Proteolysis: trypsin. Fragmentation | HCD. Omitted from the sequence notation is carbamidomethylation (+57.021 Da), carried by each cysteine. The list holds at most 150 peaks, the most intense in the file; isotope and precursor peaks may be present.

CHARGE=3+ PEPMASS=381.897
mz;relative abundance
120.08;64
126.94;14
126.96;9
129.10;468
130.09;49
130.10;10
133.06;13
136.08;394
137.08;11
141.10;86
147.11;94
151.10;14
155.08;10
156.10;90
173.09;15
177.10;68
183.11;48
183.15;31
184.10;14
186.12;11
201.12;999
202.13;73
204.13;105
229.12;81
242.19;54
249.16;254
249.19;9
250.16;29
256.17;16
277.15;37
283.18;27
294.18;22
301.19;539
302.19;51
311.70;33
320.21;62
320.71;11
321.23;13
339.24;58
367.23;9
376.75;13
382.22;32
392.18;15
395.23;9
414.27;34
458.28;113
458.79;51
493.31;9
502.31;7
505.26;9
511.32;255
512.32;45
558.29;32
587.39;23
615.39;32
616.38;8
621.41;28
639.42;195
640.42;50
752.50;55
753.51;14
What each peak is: 147.11 (y1), 204.13 (y2), 301.19 (y3), 151.10 (y3^2), 414.27 (y4), 511.32 (y5), 256.17 (y5^2), 639.42 (y6), 320.21 (y6^2), 752.50 (y7), 376.75 (y7^2), 458.28 (y8^2), 229.12 (b2), 392.18 (b3), 505.26 (b4), 129.10 (y1-H2O), 130.09 (y1-NH3), 186.12 (y2-H2O), 283.18 (y3-H2O), 311.70 (y6-NH3^2), 201.12 (a2), 155.08 (PG internal), 242.19 (LK internal), 249.16 (IY-CO internal), 277.15 (IY internal), 339.24 (LKP internal), 136.08 (Y immonium), 130.10 (y1-H2O+i), 137.08 (Y immonium+i), 202.13 (a2+i), 250.16 (IY-CO internal+i), 302.19 (y3+i), 320.71 (y6^2+i), 458.79 (y8^2+i), 512.32 (y5+i), 640.42 (y6+i), 753.51 (y7+i)
ID: DIYLKPLPGK
Confidence in the match: 99%
Mods: none
Chemical formula: C55H90N12O14
Calculated mass: 1142.6699 Da
Share of listed intensity explained: 86%
Bond coverage: 8 of 9
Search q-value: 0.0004
Observed mass: 1142.669 Da
Specificity: one end was not made by the enzyme